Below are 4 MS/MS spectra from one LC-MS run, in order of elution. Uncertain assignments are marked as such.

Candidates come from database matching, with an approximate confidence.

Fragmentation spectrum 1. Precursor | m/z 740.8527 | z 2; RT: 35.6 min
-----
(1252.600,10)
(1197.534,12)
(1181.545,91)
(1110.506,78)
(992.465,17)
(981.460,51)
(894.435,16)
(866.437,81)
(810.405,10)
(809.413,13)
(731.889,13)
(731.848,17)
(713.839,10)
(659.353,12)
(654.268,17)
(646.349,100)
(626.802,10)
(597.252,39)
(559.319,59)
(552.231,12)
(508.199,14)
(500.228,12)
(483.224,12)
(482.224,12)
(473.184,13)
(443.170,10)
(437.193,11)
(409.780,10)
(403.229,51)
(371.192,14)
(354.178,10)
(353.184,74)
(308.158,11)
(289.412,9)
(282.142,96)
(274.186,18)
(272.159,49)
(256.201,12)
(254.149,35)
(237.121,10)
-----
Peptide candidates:
1) (cam)-ELAEDGYSGVEVR | 0.50
2) E(cam)LAEDGYSGVEVR | 0.15
3) none of these | 0.35
Localization is not certain.
Ions assigned (first sequence):
- y2, 274.186
- y3, 403.229
- y5, 559.319
- y6, 646.349
- y7, 809.413
- y8, 866.437
- y9, 981.460
- y10, 1110.506
- y11, 1181.545
- b3, 371.192
- b4, 500.228
- b2-H2O, 282.142
- b3-H2O, 353.184
- b4-H2O, 482.224
- b5-H2O, 597.252
- b6-H2O, 654.268
- a2, 272.159
- precursor-H2O^2, 731.848

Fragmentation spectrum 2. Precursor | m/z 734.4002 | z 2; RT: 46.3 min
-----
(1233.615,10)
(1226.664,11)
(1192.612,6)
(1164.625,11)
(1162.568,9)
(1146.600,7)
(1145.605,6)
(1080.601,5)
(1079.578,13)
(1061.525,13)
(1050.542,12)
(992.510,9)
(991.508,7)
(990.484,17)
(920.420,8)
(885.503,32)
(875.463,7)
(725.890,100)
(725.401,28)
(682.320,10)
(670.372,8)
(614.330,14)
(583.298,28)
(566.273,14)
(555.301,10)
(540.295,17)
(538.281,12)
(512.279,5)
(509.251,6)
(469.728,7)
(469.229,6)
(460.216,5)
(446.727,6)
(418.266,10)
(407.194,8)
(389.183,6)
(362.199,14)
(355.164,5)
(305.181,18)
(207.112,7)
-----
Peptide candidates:
1) QLFH(cam)PEQLITGK | 0.35
2) QIFH(cam)PEQLITGK | 0.35
3) none of these | 0.30
The I/L forms fit the peaks equally well.
Ions assigned (first sequence):
- y3, 305.181
- y4, 418.266
- y8, 885.503
- y9, 1079.578
- y9^2, 540.295
- y11^2, 670.372
- b4, 583.298
- b7^2, 469.229
- b8, 1050.542
- b4-NH3, 566.273
- b7-NH3, 920.420
- b9-H2O, 1145.605
- b9-NH3, 1146.600
- a4, 555.301
- precursor-H2O^2, 725.401
- precursor-NH3^2, 725.890
- int(PEQ), 355.164

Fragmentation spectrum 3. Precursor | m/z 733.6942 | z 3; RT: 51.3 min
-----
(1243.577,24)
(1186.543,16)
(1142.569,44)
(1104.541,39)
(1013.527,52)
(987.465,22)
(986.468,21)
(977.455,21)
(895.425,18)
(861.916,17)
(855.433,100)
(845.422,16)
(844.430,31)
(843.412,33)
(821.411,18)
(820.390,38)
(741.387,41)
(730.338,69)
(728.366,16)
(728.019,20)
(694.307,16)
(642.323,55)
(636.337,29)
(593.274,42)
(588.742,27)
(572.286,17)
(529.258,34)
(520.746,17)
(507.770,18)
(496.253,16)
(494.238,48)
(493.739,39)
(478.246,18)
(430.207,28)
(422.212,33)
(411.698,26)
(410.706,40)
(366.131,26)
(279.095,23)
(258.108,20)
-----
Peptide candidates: no peptide assigned

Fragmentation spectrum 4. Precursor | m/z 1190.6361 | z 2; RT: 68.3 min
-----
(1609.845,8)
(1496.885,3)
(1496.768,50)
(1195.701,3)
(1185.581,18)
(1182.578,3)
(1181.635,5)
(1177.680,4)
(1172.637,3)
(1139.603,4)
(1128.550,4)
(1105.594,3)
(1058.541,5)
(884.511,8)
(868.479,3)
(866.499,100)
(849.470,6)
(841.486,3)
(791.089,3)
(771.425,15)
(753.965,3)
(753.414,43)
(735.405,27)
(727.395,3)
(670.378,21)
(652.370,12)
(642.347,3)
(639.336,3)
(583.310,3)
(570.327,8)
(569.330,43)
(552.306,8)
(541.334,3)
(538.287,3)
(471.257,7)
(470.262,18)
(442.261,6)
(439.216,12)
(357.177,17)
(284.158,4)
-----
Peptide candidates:
1) (cam)-LGEIVTTIPTIGFNVETVEYK | 0.70
2) none of these | 0.30
Ions assigned:
- y3, 439.216
- y4, 538.287
- y5, 639.336
- y9, 1128.550
- y10, 1185.581
- y13, 1496.768
- y14, 1609.845
- y20^2, 1105.594
- b3, 357.177
- b4, 470.262
- b5, 569.330
- b6, 670.378
- b7, 771.425
- b8, 884.511
- b11, 1195.701
- b6-H2O, 652.370
- b7-H2O, 753.414
- b8-H2O, 866.499
- b11-H2O, 1177.680
- a5, 541.334
- precursor-H2O^2, 1181.635

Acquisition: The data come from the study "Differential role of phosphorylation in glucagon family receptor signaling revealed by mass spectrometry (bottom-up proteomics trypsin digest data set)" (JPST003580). The sample was prepared from Homo sapiens. Recorded for this sample: strain: FreeStyle 293-F; material: cells; treatment: GIP (1-42); dose: 1 µM; time: 10 min. enzyme=trypsin.